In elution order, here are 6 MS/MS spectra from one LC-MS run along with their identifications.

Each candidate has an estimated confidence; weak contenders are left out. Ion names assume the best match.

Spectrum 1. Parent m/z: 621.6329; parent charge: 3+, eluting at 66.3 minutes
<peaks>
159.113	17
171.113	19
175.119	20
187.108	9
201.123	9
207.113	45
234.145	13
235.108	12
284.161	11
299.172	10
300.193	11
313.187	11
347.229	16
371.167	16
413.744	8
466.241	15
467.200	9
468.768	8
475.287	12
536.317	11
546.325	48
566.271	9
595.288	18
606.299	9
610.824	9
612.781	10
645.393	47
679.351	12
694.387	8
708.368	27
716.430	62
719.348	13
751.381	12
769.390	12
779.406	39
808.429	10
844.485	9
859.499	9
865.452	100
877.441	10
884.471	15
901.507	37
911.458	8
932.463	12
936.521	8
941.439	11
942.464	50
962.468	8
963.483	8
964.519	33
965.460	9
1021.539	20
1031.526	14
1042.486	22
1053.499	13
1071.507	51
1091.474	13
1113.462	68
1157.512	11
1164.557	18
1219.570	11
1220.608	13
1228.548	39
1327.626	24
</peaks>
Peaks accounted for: 769.390 [y(6)]; 941.439 [y(8)]; 1042.486 [y(9)]; 1157.512 [y(10)]; 1228.548 [y(11)]; 1327.626 [y(12)]; 235.108 [b(2)]; 751.381 [y(6)-H2O]; 877.441 [y(8)-CH4SO]; 1164.557 [y(11)-CH4SO]; 207.113 [a(2)]
Hits:
1. SFTTVVADTGDFEAM(ox)KK (confidence 90%)
Bonds covered: 7 of 16; Stretches of unproven order: S1-F2, T3-V5, G10-D11, F12-K17
Likely co-fragmented peptide: SVLVHSAGGGVGQAVAQLSK, charge 3, m/z 622.35; its peaks: 187.108 [b(2)]; 234.145 [y(2)]; 300.193 [b(3)]; 347.229 [y(3)]; 475.287 [y(4)]; 536.317 [b(5)]; 546.325 [y(5)]; 645.393 [y(6)]; 694.387 [b(7)]; 716.430 [y(7)]; 808.429 [b(9)]; 844.485 [y(8)]; 865.452 [b(10)]; 901.507 [y(9)]; 964.519 [b(11)]; 1021.539 [b(12)]

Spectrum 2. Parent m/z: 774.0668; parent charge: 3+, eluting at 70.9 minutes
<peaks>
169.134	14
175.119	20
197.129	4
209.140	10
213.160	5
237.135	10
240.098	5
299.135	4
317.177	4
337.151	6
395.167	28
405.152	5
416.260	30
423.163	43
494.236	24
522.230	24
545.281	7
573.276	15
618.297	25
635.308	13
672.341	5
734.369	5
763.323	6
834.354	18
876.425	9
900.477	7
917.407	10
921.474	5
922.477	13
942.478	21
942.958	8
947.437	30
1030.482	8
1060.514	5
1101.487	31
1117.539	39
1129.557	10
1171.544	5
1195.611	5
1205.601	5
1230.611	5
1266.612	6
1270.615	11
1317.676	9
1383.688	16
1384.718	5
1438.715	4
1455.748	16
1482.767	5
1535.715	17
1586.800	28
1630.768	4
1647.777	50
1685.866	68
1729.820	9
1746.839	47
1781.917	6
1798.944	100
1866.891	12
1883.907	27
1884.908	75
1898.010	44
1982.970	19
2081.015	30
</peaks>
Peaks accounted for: 175.119 [y(1)]; 416.260 [y(4)]; 942.478 [y(9)]; 1384.718 [y(13)]; 1455.748 [y(14)]; 1586.800 [y(15)]; 1685.866 [y(16)]; 1798.944 [y(17)]; 1898.010 [y(18)]; 423.163 [b(4)]; 522.230 [b(5)]; 635.308 [b(6)]; 734.369 [b(7)]; 1195.611 [y(11)-NH3]; 1438.715 [y(14)-NH3]; 1781.917 [y(17)-NH3]; 405.152 [b(4)-H2O]; 618.297 [b(6)-NH3]; 395.167 [a(4)]; 494.236 [a(5)]; 299.135 [PNS internal]
Hits:
1. (pyro)-QSSHVIVMAATNRPNSIDGALR (confidence 90%)
Bonds covered: 9 of 21; Stretches of unproven order: Q1-H4, A10-R13, P14-D18, G19-L21

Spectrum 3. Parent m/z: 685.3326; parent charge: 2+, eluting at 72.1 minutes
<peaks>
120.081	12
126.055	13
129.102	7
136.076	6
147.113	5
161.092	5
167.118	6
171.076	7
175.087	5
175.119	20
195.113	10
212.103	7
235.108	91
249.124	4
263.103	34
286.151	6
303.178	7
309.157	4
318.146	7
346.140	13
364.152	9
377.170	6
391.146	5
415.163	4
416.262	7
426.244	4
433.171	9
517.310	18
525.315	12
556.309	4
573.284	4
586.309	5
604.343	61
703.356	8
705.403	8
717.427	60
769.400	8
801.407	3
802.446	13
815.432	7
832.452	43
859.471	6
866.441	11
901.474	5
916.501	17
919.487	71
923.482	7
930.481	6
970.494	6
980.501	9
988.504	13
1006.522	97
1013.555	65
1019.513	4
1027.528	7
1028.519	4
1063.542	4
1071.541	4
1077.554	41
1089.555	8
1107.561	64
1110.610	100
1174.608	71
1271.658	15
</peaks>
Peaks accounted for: 175.119 [y(1)]; 303.178 [y(2)]; 416.262 [y(3)]; 517.310 [y(4)]; 604.343 [y(5)]; 717.427 [y(6)]; 832.452 [y(7)]; 919.487 [y(8)]; 1006.522 [y(9)]; 1107.561 [y(10)]; 263.103 [b(2)]; 364.152 [b(3)]; 286.151 [y(2)-NH3]; 815.432 [y(7)-NH3]; 901.474 [y(8)-H2O]; 988.504 [y(9)-H2O]; 1089.555 [y(10)-H2O]; 346.140 [b(3)-H2O]; 433.171 [b(4)-H2O]; 235.108 [a(2)]; 249.124 [FT internal]; 391.146 [TSSD internal]; 120.081 [imm. F]
Hits:
1. DFTSSDLSTLQR (confidence 99%)
Bonds covered: 10 of 11; Stretches of unproven order: D1-F2

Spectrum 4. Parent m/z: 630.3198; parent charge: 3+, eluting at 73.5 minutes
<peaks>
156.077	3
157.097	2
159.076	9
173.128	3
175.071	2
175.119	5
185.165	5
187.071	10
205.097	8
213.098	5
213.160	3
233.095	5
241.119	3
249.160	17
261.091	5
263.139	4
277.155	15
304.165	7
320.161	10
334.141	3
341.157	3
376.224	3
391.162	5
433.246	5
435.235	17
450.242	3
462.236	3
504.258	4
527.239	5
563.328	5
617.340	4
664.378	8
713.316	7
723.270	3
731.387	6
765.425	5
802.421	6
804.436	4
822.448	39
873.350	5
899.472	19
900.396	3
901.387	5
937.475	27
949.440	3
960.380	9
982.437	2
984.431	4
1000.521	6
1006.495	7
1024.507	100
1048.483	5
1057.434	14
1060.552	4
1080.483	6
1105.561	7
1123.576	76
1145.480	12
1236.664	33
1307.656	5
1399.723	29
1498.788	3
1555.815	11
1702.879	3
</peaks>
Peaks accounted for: 175.119 [y(1)]; 435.235 [y(3)]; 563.328 [y(4)]; 664.378 [y(5)]; 765.425 [y(6)]; 822.448 [y(7)]; 937.475 [y(8)]; 1024.507 [y(9)]; 1123.576 [y(10)]; 1236.664 [y(11)]; 1399.723 [y(12)]; 1498.788 [y(13)]; 1555.815 [y(14)]; 1702.879 [y(15)]; 187.071 [b(2)]; 334.141 [b(3)]; 391.162 [b(4)]; 804.436 [y(7)-H2O]; 1006.495 [y(9)-H2O]; 1105.561 [y(10)-H2O]; 159.076 [a(2)]; 157.097 [GV internal]; 185.165 [LV-CO internal]; 205.097 [FG internal]; 213.160 [LV internal]; 249.160 [YL-CO internal]; 263.139 [VY internal]; 277.155 [YL internal]; 304.165 [FGV internal]; 320.161 [GVY internal]; 376.224 [VYL internal]; 433.246 [GVYL internal]
Hits:
1. GEFGVYLVSDGTTKPYR (confidence 99%)
Bonds covered: 14 of 16; Stretches of unproven order: G1-E2, P15-Y16

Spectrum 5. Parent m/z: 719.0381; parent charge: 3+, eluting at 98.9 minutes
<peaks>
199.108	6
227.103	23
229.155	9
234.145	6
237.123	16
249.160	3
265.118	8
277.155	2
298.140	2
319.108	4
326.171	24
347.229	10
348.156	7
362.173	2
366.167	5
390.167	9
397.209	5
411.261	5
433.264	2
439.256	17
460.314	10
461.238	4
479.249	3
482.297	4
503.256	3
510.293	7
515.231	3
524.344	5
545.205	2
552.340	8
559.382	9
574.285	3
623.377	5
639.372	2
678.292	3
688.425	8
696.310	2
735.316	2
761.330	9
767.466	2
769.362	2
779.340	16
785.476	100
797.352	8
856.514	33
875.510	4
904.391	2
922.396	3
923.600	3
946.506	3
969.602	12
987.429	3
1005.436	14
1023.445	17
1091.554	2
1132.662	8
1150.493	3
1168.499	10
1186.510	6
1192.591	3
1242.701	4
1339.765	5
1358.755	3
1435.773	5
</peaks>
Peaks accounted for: 234.145 [y(2)]; 347.229 [y(3)]; 460.314 [y(4)]; 559.382 [y(5)]; 688.425 [y(6)]; 785.476 [y(7)]; 856.514 [y(8)]; 969.602 [y(9)]; 1132.662 [y(10)]; 1358.755 [y(12)]; 265.118 [b(2)]; 366.167 [b(3)]; 479.249 [b(4)]; 696.310 [b(6)]; 797.352 [b(7)]; 1023.445 [b(9)]; 1186.510 [b(10)]; 767.466 [y(7)-H2O]; 348.156 [b(3)-H2O]; 461.238 [b(4)-H2O]; 678.292 [b(6)-H2O]; 779.340 [b(7)-H2O]; 1005.436 [b(9)-H2O]; 1168.499 [b(10)-H2O]; 237.123 [a(2)]; 199.108 [TP internal]; 227.103 [PE internal]; 249.160 [YL-CO internal]; 277.155 [YL internal]; 298.140 [APE internal]; 319.108 [C(cam)GT internal]; 326.171 [PEV internal]; 390.167 [PEY internal]; 397.209 [APEV internal]; 439.256 [PEVI internal]; 552.340 [PEVIL internal]; 574.285 [PEYLA internal]; 639.372 [PEVILS internal]
Hits:
1. TYTLC(cam)GTPEYLAPEVILSK (confidence 99%)
Bonds covered: 14 of 18; Stretches of unproven order: T1-Y2, C5-G6, P8-E9, S18-K19

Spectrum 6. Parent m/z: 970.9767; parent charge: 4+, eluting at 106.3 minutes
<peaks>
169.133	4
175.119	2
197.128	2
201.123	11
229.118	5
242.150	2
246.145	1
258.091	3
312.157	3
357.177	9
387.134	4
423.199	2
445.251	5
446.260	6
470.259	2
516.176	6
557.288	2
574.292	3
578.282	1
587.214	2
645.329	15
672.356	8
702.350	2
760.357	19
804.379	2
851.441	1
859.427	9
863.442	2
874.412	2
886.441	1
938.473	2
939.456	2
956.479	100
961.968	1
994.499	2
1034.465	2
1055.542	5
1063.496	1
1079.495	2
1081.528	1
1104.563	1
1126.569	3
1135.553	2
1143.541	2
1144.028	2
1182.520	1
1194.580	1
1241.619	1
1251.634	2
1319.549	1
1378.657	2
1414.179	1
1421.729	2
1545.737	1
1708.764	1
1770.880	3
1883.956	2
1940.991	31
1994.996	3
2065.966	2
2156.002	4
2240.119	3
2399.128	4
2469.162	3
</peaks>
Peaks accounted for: 175.119 [y(1)]; 445.251 [y(4)]; 574.292 [y(5)]; 645.329 [y(6)]; 760.357 [y(7)]; 859.427 [y(8)]; 956.479 [y(9)]; 1055.542 [y(10)]; 1126.569 [y(11)]; 229.118 [b(2)]; 357.177 [b(3)]; 470.259 [b(4)]; 557.288 [b(5)]; 2240.119 [b(19)]; 938.473 [y(9)-H2O]; 939.456 [y(9)-NH3]; 702.350 [b(6)-H2O]; 201.123 [a(2)]; 169.133 [PV-CO internal]; 197.128 [PV internal]; 242.150 [LQ internal]; 258.091 [PC(cam) internal]; 312.157 [PVD internal]; 387.134 [EPC(cam) internal]; 516.176 [EPC(cam)E internal]; 587.214 [PC(cam)EEA internal]
Hits:
1. DLQLSYVDLYLIHHPVGFEPC(cam)EEAVPVDAEGNVR (confidence 90%)
Bonds covered: 14 of 33; Stretches of unproven order: D1-L2, Y6-E19, P20-E23, G31-V33

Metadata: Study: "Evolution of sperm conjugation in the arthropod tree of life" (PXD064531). Experimental condition: organism: Cuerna striata; material: spermatostyles (pooled from several males); extract: SDS-PAGE gel slice, in-gel tryptic digest; fraction: gel slice 3. Enzyme used for proteolysis: trypsin. Spectrometer: Orbitrap Fusion Lumos.